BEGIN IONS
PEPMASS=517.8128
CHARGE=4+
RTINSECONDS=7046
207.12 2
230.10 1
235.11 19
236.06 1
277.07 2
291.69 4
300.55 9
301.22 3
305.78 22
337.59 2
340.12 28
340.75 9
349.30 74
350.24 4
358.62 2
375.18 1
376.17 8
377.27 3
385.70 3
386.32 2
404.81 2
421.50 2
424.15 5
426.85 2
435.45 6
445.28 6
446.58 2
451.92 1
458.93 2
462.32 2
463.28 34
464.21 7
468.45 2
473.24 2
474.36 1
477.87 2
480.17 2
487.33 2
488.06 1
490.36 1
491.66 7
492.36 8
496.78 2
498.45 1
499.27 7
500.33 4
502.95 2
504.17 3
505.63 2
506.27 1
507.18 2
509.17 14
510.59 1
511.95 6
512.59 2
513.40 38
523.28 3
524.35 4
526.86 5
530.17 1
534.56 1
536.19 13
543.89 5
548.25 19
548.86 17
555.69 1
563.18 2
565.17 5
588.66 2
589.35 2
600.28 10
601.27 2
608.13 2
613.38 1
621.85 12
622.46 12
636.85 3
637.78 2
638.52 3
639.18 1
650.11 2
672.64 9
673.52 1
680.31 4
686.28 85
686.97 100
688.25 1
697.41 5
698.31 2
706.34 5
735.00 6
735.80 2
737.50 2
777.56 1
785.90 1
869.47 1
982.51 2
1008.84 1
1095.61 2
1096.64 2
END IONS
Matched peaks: 376.17 = y1 +K[TMT6plex] | 463.28 = y2 +S | 300.55 = y3++ +H | 697.41 = y4 +P | 349.30 = y4++ | 543.89 = y7++ +LFE | 386.32 = b1 +[TMT6plex]-R | 548.25 = b8++ | 621.85 = b9++ +F | 686.28 = b10++ +E | 735.00 = b11++ +P | 536.19 = b12+++ +H | 445.28 = y2-H2O | 680.31 = y4-NH3 | 305.78 = b3-H2O++ | 600.28 = y3 or y8++ | 513.40 = p-H2O++++ | 377.27 = y1 13C | 464.21 = y2 13C | 698.31 = y4 13C
Top hit: [TMT6plex]-RELAAVLLFEPHSK[TMT6plex], near certain, 99%
Calculated mass: 2067.2246 Da
Share of listed intensity explained: 49%
Backbone bonds with an ion: 8 of 13
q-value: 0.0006
Protein's organism: Homo sapiens
Neutral mass: 2067.222 Da

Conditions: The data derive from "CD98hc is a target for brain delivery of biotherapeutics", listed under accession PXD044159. Sample: Homo sapiens. Peptides were produced with trypsin as the protease. Instrument = Orbitrap Fusion; fragmentation = CID. Fragment m/z values are accurate only to about 0.5.